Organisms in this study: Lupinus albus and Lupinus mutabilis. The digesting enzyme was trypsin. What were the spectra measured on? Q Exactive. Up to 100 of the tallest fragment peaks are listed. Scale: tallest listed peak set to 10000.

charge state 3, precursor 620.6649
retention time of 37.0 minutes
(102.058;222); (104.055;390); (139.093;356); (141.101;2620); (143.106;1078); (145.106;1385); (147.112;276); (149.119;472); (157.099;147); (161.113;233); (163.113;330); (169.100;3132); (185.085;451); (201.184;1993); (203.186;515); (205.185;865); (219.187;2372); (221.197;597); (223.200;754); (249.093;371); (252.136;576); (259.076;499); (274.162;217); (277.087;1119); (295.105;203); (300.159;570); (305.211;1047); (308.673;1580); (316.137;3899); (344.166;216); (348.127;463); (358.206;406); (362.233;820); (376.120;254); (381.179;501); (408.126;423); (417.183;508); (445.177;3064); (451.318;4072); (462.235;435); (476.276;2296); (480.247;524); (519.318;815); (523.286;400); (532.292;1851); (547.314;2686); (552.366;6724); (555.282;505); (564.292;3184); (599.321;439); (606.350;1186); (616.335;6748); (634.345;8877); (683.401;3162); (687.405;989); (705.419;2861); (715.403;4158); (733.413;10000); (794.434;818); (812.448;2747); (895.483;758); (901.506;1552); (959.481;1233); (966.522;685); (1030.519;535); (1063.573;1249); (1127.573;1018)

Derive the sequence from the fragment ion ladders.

Precursor: m/z 620.6649; charge: 3+; neutral mass: 1858.973 Da.

y-ion ladder, read starting at the C-terminus, from H2O plus a proton (19.018):
y1 451.318: +432.300 = K(+304.21)
y2 552.366: +101.048 = T
y3 683.401: +131.035 = M
y4 812.448: +129.047 = E
y5 959.481: +147.033 = M(+15.99)
y6 1030.519: +71.038 = A
y7 1127.573: +97.054 = P
Subtracting the last y ion from MH+: 732.41 = an unassigned stretch

The b-ion series, read from the N-terminus, with a start of 1.007 (one proton):
b1 362.233: +361.226 = G with the terminal +304.21
b2 476.276: +114.043 = N
b3 547.314: +71.038 = A
b4 634.345: +87.031 = S
b5 733.413: +99.068 = V
b7 901.506: +168.093 = a gap that could be A + P

We match the spectrum to [iTRAQ8plex]-GNASVPAM[Oxidation]EMTK[iTRAQ8plex], calculated mass 1858.974 Da.

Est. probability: 99%
Fragment annotation: {"733.413": "b5", "634.345": "b4", "616.335": "b4-H2O", "552.366": "y2", "715.403": "b5-H2O", "451.318": "y1", "564.292": "y7++", "683.401": "y3", "445.177": "internal PAM[Oxidation]E", "705.419": "a5", "812.448": "y4", "547.314": "b3", "476.276": "b2", "532.292": "y7-CH4SO++", "901.506": "b7", "1063.573": "y7-CH4SO", "959.481": "y5", "606.350": "a4", "277.087": "internal M[Oxidation]E", "305.211": "intact tag", "1127.573": "y7", "362.233": "b1", "794.434": "y4-H2O", "519.318": "a3", "895.483": "y5-CH4SO", "966.522": "y6-CH4SO", "1030.519": "y6", "480.247": "y5++", "555.282": "y7-H2O++", "259.076": "internal M[Oxidation]E-H2O", "408.126": "internal M[Oxidation]EM"}